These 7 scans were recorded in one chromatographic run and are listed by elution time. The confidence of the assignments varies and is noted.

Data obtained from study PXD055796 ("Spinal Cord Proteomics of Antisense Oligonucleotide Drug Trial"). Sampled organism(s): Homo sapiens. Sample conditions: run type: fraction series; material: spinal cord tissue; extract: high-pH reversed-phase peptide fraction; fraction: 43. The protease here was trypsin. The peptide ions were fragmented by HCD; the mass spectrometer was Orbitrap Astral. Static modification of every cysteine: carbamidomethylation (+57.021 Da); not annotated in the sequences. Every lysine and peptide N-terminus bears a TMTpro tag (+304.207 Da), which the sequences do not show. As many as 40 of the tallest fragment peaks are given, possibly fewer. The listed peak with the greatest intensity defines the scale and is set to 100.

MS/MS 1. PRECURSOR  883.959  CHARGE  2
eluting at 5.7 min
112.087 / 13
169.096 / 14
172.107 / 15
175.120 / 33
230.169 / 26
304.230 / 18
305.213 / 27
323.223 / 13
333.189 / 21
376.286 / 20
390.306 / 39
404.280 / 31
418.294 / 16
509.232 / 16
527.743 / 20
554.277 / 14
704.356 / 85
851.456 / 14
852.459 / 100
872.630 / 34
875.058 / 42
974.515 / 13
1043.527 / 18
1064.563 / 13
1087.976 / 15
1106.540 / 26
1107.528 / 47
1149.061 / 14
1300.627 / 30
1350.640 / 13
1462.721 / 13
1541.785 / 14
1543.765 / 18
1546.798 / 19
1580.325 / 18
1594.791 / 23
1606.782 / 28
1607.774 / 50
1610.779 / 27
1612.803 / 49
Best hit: LGADTSVDLEETGR (0.55)
Fragment assignments: imm(R-17) (112.087) | y1 (175.120) | whole tag (305.213) | y3 (333.189) | a1 (390.306) | b1 (418.294) | y6 (704.356) | y10 (1106.540)

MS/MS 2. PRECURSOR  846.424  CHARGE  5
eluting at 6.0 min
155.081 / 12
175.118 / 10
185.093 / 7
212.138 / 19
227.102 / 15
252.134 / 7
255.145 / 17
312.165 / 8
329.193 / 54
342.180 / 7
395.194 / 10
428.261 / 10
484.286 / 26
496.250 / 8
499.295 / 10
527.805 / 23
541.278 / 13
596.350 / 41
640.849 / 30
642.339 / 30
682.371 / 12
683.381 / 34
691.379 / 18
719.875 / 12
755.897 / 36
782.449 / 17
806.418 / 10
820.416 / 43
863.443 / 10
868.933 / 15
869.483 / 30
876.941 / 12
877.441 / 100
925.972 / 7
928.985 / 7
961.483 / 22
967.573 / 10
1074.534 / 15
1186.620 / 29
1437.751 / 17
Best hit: DKDSPETEENPAPEPRSATEPGPPGYSVSPAVPGR as its M+2 isotope (0.80); alternatively DKDSPETEEN[+0.9840]PAPEPRSATEPGPPGYSVSPAVPGR as its M+1 isotope (0.10)
Either deamidation, or the instrument picked a heavier isotope.
Protein match: Hepatic and glial cell adhesion molecule (HEPACAM, Q14CZ8)
Fragment assignments (first sequence): internal PG (155.081) | y1 (175.118) | internal SP (185.093) | internal PE (227.102) | internal PGP (252.134) | y3-17 (312.165) | y3 (329.193) | internal PAPE (395.194) | y4 (428.261) | b3^2 (484.286) | y5 (499.295) | b4^2 (527.805) | y6 (596.350) | b6^2 (640.849) | y13^2 (642.339) | b7-18^2 (682.371) | y7 (683.381) | b7^2 (691.379) | b8^2 (755.897) | y8 (782.449) | b9^2 (820.416) | b10-17^2 (868.933) | y9 (869.483) | b10^2 (877.441) | b11^2 (925.972) | b12^2 (961.483) | b3 (967.573) | b14^2 (1074.534) | y12 (1186.620) | y15 (1437.751)

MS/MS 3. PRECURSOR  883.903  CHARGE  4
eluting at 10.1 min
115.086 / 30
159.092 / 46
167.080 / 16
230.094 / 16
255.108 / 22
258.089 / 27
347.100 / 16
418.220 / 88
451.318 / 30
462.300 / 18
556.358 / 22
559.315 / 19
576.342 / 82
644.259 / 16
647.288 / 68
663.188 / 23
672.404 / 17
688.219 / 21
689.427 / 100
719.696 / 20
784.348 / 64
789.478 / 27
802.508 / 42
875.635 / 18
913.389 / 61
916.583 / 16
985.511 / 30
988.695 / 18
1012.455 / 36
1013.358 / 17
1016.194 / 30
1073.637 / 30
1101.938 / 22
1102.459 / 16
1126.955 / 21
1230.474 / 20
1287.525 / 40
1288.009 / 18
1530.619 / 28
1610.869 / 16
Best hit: RN[+0.9840]LLRNPCGEEDLEGWCDVEHGGDGWR as its M+1 isotope (0.90)
Protein match: F-box only protein 2 (FBXO2, Q9UK22)
Residues whose order the peaks leave open: R1-N2, R5-N6, P7-C8, G9-E14, G15-W16, C17-D18, G22-D24, G25-R27
Fragment assignments: imm(W) (159.092) | internal PC-28 (230.094) | internal PC (258.089) | internal CGE (347.100) | y3 (418.220) | b2-17 (559.315) | b2 (576.342) | y11^2 (644.259) | y6 (647.288) | b3-17 (672.404) | internal PCGEED (688.219) | b3 (689.427) | y7 (784.348) | b4 (802.508) | y8 (913.389) | y9 (1012.455) | y19^2 (1101.938) | y21^2 (1230.474) | y11 (1287.525) | y13 (1530.619)

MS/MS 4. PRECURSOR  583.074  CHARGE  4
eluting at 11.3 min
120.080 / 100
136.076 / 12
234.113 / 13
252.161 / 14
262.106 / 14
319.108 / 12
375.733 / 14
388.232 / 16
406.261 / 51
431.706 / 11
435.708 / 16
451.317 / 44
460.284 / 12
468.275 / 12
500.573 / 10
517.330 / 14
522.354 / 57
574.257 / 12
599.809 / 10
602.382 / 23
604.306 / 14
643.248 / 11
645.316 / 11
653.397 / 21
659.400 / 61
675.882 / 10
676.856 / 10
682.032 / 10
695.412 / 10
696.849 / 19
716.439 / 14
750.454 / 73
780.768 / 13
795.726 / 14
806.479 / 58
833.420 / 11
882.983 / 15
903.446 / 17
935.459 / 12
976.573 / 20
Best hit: TPVGFIGLGNM[+15.9949]GNPMAK as its M+1 isotope (0.99)
Protein match: 3-hydroxyisobutyrate dehydrogenase, mitochondrial (HIBADH, P31937)
Residues whose order the peaks leave open: P2-V3, I6-G7, L8-N13
Fragment assignments: imm(F) (120.080) | internal GNM[+15.9949] (319.108) | y4^2 (375.733) | b1 (406.261) | y1 (451.317) | y2 (522.354) | b3 (602.382) | y3 (653.397) | b4 (659.400) | y10^2 (676.856) | y11-17^2 (696.849) | y4 (750.454) | b5 (806.479) | b7 (976.573)

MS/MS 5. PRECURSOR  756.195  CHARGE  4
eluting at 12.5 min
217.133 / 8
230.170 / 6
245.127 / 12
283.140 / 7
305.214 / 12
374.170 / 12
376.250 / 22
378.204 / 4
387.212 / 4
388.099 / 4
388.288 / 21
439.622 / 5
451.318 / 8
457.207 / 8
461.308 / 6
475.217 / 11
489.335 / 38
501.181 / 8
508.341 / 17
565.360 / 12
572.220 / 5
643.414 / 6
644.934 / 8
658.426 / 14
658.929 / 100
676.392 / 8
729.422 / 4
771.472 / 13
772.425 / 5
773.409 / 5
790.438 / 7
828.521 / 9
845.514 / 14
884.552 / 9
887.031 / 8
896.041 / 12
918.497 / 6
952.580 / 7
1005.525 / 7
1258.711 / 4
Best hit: ALPGQLKPFETLLSQN[-17.0265]QGGK (0.50); alternatively ALPGQLKPFETLLSQNQ[-17.0265]GGK (0.20)
The doubt is over which residue is modified.
Fragment assignments (first sequence): internal PF-28 (217.133) | internal PF (245.127) | internal PGQ (283.140) | whole tag (305.214) | internal PFE (374.170) | b1 (376.250) | y5-17^2 (387.212) | y1 (451.318) | internal PFET (475.217) | b2 (489.335) | y2 (508.341) | y3 (565.360) | b4 (643.414) | b7^2 (658.929) | y4-17 (676.392) | b5 (771.472) | y5-17 (773.409) | y5 (790.438) | internal PGQLK (828.521) | b10^2 (845.514) | b6 (884.552) | b11-18^2 (887.031) | b11^2 (896.041) | y6 (918.497) | b12^2 (952.580) | y7 (1005.525) | y18-17^2 (1258.711)

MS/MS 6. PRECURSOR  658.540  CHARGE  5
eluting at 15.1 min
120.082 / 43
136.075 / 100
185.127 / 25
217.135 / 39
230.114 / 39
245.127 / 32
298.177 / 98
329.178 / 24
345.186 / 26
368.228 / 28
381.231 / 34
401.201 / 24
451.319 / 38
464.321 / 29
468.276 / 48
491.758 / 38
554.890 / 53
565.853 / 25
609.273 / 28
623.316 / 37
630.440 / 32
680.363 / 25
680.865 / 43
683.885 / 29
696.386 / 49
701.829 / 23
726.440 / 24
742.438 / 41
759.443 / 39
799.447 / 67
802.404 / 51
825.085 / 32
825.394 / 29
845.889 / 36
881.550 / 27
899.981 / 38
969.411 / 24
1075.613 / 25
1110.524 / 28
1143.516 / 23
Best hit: YYGGGYGSTQATFMVFQALAQYQK as its M+1 isotope (0.60)
Fragment assignments: imm(F) (120.082) | imm(Y) (136.075) | y1 (451.319) | b1 (468.276) | y3 (742.438) | b5 (802.404)

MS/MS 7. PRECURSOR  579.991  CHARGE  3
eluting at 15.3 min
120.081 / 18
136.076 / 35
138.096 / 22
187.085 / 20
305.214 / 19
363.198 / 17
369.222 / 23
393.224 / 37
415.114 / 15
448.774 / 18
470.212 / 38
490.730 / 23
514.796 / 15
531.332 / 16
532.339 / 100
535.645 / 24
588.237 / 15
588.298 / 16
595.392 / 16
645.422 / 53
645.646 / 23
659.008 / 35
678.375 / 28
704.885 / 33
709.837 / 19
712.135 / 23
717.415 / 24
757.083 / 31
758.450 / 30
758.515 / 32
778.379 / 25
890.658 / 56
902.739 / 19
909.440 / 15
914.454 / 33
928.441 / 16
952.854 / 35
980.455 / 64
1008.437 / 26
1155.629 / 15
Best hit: LNLIQSWADAFR (0.40)
Fragment assignments: imm(F) (120.081) | whole tag (305.214) | y3 (393.224) | y8^2 (490.730) | b2 (532.339) | b3 (645.422) | y8 (980.455)